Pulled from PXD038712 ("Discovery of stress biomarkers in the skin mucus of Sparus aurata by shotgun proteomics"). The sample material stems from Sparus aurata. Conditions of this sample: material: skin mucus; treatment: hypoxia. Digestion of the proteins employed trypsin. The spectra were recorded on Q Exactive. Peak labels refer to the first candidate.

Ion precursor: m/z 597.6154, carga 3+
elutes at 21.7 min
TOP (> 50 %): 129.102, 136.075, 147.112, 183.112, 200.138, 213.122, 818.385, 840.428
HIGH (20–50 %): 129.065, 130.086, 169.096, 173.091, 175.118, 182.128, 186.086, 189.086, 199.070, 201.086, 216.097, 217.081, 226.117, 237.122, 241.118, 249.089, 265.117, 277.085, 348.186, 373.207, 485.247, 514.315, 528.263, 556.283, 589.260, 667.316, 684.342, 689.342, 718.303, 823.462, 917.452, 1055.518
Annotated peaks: {"129.102": "y1-H2O", "147.112": "y1", "840.428": "y8", "136.075": "Imm-Y", "200.138": "a2", "556.283": "y5", "684.342": "y6", "130.086": "y1-NH3", "348.186": "y3", "485.247": "y4", "1055.518": "y10", "718.303": "b6-H2O", "667.316": "y6-NH3", "589.260": "b5-H2O", "528.263": "y10²⁺"}
Likeliest peptide: QVDTYESQGVQAHSNK
Probability correct: 90%
Chemical formula: C74H115N23O29; Calculated monoisotopic mass: 1789.8231 Da; Share of listed intensity explained: 45%; Bonds covered: 7 of 15; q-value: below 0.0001; Organism: Sparus aurata; Observed mass: 1789.824 Da; Residues the ladder does not order: Q1-E6, S7-Q8, G9-V10, S14-N15